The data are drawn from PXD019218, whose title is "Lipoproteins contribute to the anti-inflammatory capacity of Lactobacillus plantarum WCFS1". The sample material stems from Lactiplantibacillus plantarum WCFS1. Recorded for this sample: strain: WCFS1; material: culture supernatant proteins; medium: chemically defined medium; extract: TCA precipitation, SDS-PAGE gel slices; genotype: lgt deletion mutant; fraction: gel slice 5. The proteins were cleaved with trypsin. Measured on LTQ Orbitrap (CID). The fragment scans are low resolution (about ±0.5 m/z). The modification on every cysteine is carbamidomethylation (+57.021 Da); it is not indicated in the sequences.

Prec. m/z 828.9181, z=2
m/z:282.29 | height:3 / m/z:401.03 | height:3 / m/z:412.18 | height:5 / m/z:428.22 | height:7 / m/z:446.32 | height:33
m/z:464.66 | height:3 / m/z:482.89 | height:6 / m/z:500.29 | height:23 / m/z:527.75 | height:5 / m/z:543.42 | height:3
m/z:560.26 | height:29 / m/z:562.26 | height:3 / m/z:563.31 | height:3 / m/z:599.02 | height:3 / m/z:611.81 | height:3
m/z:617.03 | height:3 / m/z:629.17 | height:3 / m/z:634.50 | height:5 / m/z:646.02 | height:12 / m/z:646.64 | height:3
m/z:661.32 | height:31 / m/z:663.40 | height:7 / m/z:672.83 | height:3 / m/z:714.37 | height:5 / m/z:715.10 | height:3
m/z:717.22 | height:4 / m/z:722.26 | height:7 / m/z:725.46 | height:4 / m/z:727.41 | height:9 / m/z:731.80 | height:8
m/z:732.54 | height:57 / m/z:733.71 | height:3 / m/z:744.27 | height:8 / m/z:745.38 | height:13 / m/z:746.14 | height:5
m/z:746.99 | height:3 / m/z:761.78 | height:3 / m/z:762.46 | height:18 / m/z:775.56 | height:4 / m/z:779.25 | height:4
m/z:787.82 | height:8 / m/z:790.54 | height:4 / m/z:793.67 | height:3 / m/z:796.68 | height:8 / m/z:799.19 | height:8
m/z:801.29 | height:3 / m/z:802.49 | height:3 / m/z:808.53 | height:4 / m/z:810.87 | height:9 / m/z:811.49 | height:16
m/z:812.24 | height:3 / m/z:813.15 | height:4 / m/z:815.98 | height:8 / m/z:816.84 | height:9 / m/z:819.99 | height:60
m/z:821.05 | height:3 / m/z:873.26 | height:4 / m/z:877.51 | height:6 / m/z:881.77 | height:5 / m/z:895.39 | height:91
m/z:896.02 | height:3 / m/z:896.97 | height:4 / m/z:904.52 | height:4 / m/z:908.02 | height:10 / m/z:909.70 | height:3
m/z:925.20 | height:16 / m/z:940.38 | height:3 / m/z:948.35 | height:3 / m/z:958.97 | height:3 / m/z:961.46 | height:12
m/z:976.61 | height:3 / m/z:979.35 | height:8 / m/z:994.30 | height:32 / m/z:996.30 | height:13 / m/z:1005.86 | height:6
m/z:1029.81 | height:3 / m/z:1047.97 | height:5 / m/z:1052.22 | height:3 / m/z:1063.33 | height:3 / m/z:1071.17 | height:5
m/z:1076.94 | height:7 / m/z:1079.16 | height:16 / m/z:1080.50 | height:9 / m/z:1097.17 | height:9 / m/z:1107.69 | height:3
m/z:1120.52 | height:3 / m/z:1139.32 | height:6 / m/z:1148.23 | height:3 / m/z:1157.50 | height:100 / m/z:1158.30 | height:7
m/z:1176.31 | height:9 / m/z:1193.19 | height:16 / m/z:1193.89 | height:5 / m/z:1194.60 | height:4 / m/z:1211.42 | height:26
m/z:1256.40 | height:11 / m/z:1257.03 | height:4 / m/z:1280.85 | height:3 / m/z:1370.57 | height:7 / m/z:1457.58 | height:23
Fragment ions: 446.32 y4 | 560.26 y5 +N | 661.32 y6 +T | 732.54 y7 +A | 895.39 y8 +Y | 994.30 y9 +V | 1157.50 y10 +Y | 1256.40 y11 +V | 1370.57 y12 +N | 1457.58 y13 +S | 401.03 b4 | 500.29 b5 +V | 663.40 b6 +Y | 762.46 b7 +V | 925.20 b8 +Y | 996.30 b9 +A | 1211.42 b11 +TN | 428.22 y4-H2O | 714.37 y7-H2O | 646.02 b6-NH3 | 744.27 b7-H2O | 745.38 b7-NH3 | 979.35 b9-NH3 | 1080.50 b10-NH3 | 1194.60 b11-NH3 | 819.99 prec-H2O++ | 733.71 y7 13C
Top hit: AQSNVYVYATNPTTK, probability 99%
Calculated mass: 1655.8155 Da | Explained intensity: 63% | Backbone bonds with an ion: 10 of 14 | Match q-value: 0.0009 | Organism: Lactiplantibacillus plantarum